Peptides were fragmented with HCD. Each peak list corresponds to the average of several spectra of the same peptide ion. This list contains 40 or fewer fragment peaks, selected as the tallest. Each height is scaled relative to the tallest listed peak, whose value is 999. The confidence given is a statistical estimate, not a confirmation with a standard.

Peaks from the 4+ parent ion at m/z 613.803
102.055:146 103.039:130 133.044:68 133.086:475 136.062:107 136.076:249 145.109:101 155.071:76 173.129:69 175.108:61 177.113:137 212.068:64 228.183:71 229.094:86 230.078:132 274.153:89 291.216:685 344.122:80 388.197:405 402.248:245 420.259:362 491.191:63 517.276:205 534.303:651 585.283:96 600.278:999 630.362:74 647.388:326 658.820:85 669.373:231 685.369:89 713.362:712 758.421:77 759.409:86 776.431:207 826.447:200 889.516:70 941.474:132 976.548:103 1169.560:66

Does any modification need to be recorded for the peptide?
Yes, the peptide has an iTRAQ 4-plex tag on the N-terminus, carbamidomethylation on C11 and an iTRAQ 4-plex tag on K18.

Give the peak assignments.
y1 at 291.216, y2 at 420.259, y3 at 534.303, y4 at 647.388, y5 at 776.431, y6 at 889.516, y7 at 976.548, b1 at 274.153, b2 at 388.197, b4 at 600.278, b5 at 713.362, b6 at 826.447, b7 at 941.474, b9 at 1169.560, y2-18 at 402.248, y3-17 at 517.276, y4-17 at 630.362, y5-18 at 758.421, y5-17 at 759.409, a5 at 685.369, internal-NN at 229.094, internal-DN at 230.078, internal-DNN at 344.122, internal-DNNF at 491.191, imm(E) at 102.055, imm(C(cam)) at 133.044, tag ion at 145.109

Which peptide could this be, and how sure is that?
[iTRAQ4plex]-ENPDLLDNNFC[Carbamidomethyl]SLELNEK[iTRAQ4plex] - 99%

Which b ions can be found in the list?
b1, b2, b4, b5, b6, b7 and b9.

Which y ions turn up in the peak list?
y1, y2, y3, y4, y5, y6 and y7.

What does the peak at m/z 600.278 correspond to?
The peak at m/z 600.278 comes from b4, that is, the first 4 residues (ENPD), charge 1+.